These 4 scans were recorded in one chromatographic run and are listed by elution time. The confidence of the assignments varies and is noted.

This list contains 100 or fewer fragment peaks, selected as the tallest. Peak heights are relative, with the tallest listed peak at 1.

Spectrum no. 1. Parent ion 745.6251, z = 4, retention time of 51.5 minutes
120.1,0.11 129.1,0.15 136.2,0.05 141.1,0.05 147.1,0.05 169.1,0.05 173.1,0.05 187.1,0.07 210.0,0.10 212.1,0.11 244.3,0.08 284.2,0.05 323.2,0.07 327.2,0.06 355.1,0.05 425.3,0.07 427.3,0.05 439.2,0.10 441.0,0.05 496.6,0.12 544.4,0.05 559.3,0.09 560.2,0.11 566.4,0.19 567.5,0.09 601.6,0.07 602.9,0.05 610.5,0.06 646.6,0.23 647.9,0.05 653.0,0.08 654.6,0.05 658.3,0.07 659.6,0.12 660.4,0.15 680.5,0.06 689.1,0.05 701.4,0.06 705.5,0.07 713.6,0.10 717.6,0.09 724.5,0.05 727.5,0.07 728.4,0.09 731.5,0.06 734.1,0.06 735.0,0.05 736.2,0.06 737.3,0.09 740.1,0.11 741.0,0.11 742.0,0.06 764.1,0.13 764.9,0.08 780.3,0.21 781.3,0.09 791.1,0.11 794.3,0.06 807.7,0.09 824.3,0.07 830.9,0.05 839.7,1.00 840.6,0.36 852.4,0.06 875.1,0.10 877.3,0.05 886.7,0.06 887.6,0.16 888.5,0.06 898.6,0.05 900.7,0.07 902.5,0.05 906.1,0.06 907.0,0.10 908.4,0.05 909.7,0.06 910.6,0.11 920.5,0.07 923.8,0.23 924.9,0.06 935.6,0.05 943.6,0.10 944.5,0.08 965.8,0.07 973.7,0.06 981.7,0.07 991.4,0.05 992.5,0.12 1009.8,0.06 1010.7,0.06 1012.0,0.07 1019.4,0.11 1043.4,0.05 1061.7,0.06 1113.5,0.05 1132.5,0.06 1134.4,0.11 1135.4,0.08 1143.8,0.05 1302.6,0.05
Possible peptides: {"EEQAEPDGTEVADKAAYLTSLNSADLLK picked at isotope +1": 0.30}
Annotated peaks: y1-18 at 129.1 | imm Y at 136.2 | y1 at 147.1 | y5 at 559.3 | y6 at 646.6 | y10 at 1061.7

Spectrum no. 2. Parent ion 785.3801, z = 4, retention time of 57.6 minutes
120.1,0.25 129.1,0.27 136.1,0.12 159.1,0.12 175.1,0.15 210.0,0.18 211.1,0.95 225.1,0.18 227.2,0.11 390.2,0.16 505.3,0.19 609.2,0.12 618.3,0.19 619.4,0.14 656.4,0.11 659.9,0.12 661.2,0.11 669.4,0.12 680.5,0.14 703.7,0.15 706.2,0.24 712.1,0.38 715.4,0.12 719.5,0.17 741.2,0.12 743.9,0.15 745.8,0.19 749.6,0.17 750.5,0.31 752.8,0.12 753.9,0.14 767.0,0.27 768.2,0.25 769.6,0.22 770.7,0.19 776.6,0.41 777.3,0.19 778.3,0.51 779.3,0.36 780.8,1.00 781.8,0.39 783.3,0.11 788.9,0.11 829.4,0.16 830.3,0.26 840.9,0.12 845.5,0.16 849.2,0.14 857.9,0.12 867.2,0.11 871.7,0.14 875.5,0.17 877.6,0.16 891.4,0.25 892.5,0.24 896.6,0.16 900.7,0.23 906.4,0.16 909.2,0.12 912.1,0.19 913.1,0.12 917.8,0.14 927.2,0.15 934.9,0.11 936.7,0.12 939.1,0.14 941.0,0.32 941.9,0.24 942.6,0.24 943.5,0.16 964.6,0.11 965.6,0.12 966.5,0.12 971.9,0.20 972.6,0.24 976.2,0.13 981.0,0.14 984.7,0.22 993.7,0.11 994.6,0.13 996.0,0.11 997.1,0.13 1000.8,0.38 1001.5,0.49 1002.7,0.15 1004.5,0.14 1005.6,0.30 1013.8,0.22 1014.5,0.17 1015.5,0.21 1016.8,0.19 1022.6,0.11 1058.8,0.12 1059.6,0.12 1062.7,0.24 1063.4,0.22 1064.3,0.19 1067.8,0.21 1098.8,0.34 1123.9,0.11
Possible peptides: {"HSTIFENLANKADRDQ(+0.98)YELLC(+57.02)LDNTR picked at isotope +1": 0.65, "HSTIFENLAN(+0.98)KADRDQYELLC(+57.02)LDNTR picked at isotope +1": 0.25}
Annotated peaks, taking the likeliest candidate: imm F at 120.1 | imm Y at 136.1 | y1 at 175.1 | b2 at 225.1 | y3 at 390.2 | y4 at 505.3 | y5 at 618.3 | b18^3 at 712.1 | b6 at 715.4 | y6 at 778.3 | precursor-18^4 at 780.8 | b7 at 829.4 | y13^2 at 849.2 | y7 at 891.4 | y14^2 at 906.4 | y25^3 at 1000.8 | y8 at 1004.5 | y16^2 at 1005.6 | b18^2 at 1067.8 | y18^2 at 1098.8

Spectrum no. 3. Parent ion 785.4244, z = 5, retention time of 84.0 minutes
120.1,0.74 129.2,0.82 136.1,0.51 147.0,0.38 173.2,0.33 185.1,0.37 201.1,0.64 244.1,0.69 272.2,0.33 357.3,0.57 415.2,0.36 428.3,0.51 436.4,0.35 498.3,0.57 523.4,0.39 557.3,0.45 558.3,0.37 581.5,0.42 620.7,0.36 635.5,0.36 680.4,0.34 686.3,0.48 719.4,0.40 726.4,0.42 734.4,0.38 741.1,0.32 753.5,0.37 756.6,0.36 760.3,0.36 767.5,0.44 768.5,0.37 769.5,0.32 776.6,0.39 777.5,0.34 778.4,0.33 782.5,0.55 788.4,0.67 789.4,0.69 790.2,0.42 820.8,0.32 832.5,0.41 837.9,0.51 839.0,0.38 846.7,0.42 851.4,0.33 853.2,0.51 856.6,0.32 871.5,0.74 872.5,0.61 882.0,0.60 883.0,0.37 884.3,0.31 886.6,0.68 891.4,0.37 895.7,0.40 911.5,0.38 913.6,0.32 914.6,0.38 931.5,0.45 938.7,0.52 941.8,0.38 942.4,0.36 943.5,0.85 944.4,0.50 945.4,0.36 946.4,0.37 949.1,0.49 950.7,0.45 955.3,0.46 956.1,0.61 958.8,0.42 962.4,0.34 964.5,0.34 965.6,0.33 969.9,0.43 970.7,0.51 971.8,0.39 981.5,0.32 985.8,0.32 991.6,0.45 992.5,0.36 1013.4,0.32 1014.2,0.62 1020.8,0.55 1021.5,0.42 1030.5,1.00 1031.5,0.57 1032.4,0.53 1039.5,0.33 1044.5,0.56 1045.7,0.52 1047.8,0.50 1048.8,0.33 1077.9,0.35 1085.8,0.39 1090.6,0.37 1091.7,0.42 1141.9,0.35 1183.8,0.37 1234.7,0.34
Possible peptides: {"LSITGTYDLKSVLGQ(+0.98)LGITKVFSNGADLSGVTEEAPLK": 0.55, "LSITGTYDLKSVLGQLGITKVFSN(+0.98)GADLSGVTEEAPLK": 0.25, "LSITGTYDLKSVLGQLGITKVFSNGADLSGVTEEAPLK picked at isotope +1": 0.10}
Annotated peaks, taking the likeliest candidate: imm F at 120.1 | y1-18 at 129.2 | imm Y at 136.1 | y1 at 147.0 | a2 at 173.2 | b2 at 201.1 | y3 at 357.3 | b4 at 415.2 | y4 at 428.3 | y5 at 557.3 | y6 at 686.3 | b8 at 851.4 | y8 at 886.6 | y9 at 943.5 | y9 isotope at 944.4 | b9 at 964.5 | y19^2 or b19^2 at 981.5 | y10 at 1030.5 | y10 isotope at 1031.5

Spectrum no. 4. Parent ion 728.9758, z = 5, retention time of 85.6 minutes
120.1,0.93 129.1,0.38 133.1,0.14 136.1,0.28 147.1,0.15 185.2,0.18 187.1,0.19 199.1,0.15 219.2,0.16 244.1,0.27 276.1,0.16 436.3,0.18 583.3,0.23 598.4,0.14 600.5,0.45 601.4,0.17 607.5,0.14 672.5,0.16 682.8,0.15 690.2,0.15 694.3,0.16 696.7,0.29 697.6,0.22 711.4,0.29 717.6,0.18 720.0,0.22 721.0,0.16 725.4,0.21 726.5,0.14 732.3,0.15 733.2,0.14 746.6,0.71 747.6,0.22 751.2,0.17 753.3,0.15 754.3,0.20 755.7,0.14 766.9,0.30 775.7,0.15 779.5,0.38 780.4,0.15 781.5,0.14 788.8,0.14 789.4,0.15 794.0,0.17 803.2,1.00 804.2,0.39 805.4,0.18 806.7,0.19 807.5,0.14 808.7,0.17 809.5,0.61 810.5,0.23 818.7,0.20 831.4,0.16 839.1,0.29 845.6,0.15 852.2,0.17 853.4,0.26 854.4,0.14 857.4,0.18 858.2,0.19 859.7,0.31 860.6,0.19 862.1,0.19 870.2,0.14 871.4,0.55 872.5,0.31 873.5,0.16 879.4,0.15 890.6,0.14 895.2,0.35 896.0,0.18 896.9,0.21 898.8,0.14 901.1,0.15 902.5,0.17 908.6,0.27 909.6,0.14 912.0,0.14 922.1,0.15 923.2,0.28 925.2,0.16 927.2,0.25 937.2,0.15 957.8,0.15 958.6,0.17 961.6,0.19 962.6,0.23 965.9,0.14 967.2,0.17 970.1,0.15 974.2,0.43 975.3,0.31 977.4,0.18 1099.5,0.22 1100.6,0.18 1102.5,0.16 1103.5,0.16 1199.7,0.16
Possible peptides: {"FKDLGEENFKALVLIAFAQYLQQCPFEDHVK": 0.99}
Annotated peaks: imm F at 120.1 | y1-18 at 129.1 | imm Y at 136.1 | y1 at 147.1 | b2 at 276.1 | b6 at 690.2 | b13^2 at 746.6 | b14^2 at 803.2 | y7-18 or y14^2 at 853.4 | b15^2 at 859.7 | y7 at 871.4 | y7 isotope at 872.5 | b16^2 at 895.2 | y15^2 at 927.2 | y16^2 at 962.6 | y8 at 974.2 | y8 isotope at 975.3 | y9 at 1102.5

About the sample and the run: Organism of origin: Homo sapiens. The study asks whether pregnancy-related proteins in cerebrospinal fluid are associated with preeclampsia. CSF collected at spinal anesthesia from preeclamptic women, normotensive pregnant women and non-pregnant women was compared by label-free proteomics. CSF (1 mL) taken before anesthetic administration, centrifuged within one hour, stored at -80 °C; label-free LC-MS/MS on an Orbitrap Fusion Lumos. Conditions of this sample: material: cerebrospinal fluid. Cleavage enzyme: trypsin. Note that the data were acquired on Orbitrap Fusion Lumos with HCD fragmentation. Low-resolution MS/MS; allow 0.5 m/z on fragment masses.